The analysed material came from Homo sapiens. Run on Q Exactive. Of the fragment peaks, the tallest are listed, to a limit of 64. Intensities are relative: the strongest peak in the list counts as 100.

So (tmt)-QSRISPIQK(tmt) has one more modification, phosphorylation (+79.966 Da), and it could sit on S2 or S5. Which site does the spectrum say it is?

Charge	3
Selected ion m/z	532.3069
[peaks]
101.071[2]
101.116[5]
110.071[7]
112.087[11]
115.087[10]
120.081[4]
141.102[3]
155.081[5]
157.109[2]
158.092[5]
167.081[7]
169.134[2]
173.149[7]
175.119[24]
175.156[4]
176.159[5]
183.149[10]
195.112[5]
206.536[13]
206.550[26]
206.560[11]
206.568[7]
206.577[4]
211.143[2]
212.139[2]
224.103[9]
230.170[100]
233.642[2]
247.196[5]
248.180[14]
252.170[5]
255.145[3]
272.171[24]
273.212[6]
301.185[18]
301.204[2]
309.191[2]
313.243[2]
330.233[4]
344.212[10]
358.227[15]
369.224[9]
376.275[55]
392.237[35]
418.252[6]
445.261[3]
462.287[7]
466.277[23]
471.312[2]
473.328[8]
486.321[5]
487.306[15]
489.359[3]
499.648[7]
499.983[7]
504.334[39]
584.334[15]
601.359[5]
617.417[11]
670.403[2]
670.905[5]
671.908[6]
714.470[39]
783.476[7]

b3²⁺ at 301.185, b2 at 445.261 and b3 at 601.359: consistent with S5, not with S2. Site assignment: S5 ((tmt)-QSRIS(ph)PIQK(tmt)).

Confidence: 0.98
Fragment assignments:
- 101.071: immonium Q
- 112.087: immonium R-NH3
- 230.170: intact tag
- 301.185: b3²⁺
- 330.233: a1
- 358.227: b1
- 376.275: y1
- 392.237: b5-H3PO4²⁺
- 445.261: b2
- 486.321: y2-H2O
- 487.306: y2-NH3
- 499.648: parent-H3PO4³⁺
- 499.983: parent-H3PO4³⁺ isotope
- 504.334: y2
- 584.334: b3-NH3
- 601.359: b3
- 617.417: y3
- 783.476: b5-H3PO4